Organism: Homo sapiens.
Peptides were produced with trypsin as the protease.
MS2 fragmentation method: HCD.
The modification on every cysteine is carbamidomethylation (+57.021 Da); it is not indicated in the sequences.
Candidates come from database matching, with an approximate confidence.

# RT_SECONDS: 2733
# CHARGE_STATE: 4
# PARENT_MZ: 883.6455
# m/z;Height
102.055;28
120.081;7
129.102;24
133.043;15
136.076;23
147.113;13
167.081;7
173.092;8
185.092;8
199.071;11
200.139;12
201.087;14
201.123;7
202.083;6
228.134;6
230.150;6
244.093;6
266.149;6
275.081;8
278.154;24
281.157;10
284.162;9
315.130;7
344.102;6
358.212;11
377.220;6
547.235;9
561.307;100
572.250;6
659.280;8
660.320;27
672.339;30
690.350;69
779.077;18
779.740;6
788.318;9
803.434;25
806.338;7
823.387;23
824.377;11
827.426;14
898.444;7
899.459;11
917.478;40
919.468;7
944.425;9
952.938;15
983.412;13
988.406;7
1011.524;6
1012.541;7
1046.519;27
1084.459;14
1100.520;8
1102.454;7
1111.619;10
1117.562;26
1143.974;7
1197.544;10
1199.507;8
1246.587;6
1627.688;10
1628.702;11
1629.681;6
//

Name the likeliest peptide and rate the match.
TKDSDIYCTLNDSNPSLCNSEAENIEPSVMK (prob. 99%)

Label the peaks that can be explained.
y1 +K 147.113, y2 +M 278.154, y3 +V 377.220, y5 +PS 561.307, y5++ 281.157, y6 +E 690.350, y7 +I 803.434, y8 +N 917.478, y9 +E 1046.519, y10 +A 1117.562, y11 +E 1246.587, y17++ 952.938, b2 +TK 230.150, b3++ +D 173.092, b5 +SD 547.235, b6 +I 660.320, b7 +Y 823.387, b8 +C 983.412, b9 +T 1084.459, b10 +L 1197.544, b14 1627.688, y1-H2O 129.102, y6-H2O 672.339, y8-H2O 899.459, y10-NH3 1100.520, y17-NH3++ 944.425, internal-PS-H2O 167.081, internal-PS 185.092, internal-LN-CO 200.139, internal-EA 201.087, internal-SL 201.123, internal-SN 202.083, internal-LN 228.134, internal-EN 244.093, internal-PSV-H2O 266.149, internal-CN 275.081, internal-PSV 284.162, internal-AEN 315.130, internal-PSLCN 572.250, internal-PSLCNS 659.280, E immonium 102.055, C(cam) immonium 133.043, Y immonium 136.076, b14 iso1 1628.702